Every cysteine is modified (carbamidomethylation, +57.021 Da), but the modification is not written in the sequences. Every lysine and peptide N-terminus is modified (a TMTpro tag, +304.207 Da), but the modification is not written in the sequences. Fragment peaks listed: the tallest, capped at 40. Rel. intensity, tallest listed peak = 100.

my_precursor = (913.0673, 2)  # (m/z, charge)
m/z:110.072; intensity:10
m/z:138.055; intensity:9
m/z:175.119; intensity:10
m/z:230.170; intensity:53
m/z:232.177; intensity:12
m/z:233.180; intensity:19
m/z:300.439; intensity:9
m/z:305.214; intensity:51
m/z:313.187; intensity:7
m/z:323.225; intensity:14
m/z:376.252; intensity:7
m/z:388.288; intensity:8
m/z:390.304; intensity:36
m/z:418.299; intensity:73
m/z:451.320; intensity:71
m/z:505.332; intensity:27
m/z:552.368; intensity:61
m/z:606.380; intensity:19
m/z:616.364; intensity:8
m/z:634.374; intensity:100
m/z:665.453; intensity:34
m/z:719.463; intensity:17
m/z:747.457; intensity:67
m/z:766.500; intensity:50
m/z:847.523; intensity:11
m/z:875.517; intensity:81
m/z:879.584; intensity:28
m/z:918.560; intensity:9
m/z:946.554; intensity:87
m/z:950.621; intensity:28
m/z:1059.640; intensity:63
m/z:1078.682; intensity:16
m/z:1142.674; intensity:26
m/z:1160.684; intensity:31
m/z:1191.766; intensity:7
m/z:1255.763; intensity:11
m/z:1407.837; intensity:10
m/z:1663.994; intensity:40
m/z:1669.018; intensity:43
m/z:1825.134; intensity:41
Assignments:
305.214 cleaved tag
313.187 internal IQA
390.304 a1
418.299 b1
451.320 y1
505.332 b2
552.368 y2
606.380 a3
616.364 b3-H2O
634.374 b3
665.453 y3
719.463 a4
747.457 b4
766.500 y4
847.523 a5
875.517 b5
879.584 y5
918.560 a6
946.554 b6
950.621 y6
1059.640 b7
1078.682 y7
1142.674 b8-H2O
1160.684 b8
1191.766 y8
1255.763 b9-H2O
1407.837 y10
1825.134 parent
Peptide candidates:
* LSEIQALTLTK 0.99
Modifications: only the fixed ones | Molecular formula: C70[13C]14H147N15[15N]4O24 | Theoretical neutral mass: 1824.1217 Da | Explained intensity: 82% | Backbone bonds with an ion: 10 of 10

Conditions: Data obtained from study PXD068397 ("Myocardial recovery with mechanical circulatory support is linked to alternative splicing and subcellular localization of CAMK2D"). The sample material stems from Homo sapiens. Proteolysis was carried out with trypsin. What were the spectra measured on? Q Exactive HF-X. Charge deconvolution was applied to those fragments whose charge was readable.